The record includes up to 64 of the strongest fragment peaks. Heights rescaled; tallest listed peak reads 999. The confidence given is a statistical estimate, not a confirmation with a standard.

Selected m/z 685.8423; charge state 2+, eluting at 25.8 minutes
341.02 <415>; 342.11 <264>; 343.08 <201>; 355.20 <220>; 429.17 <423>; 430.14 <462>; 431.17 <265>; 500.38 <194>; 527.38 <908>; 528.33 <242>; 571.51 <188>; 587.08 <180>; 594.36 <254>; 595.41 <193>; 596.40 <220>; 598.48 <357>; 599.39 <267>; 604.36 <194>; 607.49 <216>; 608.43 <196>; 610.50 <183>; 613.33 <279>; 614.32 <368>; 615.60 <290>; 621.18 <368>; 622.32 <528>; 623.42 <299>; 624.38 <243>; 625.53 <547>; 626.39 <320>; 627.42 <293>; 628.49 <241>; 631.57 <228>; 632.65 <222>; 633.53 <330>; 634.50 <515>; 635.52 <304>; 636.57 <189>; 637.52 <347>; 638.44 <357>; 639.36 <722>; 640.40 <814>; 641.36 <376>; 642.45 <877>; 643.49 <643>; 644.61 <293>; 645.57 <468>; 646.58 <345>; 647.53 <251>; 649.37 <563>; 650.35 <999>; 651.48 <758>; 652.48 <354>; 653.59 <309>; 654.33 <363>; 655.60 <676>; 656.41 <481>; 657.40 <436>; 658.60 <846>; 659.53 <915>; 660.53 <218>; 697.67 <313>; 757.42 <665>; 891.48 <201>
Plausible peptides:
1. [+42.0106]-RSGRDDDIAAPR - long shot, 25%
2. something else - likely, 75%
Precursor neutral mass: 1369.670 Da
Peaks accounted for:
- y5, 527.38
- y6, 642.45
- y7, 757.42
- b5, 614.32
- y5 isotope, 528.33
- b5-H2O, 596.40
- y11²⁺, 587.08

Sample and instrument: The sample is from Trypanosoma cruzi Dm28c. The digest was prepared with trypsin. Mass spectrometer: LTQ Orbitrap XL ETD. Fragment tolerance: 0.5 m/z.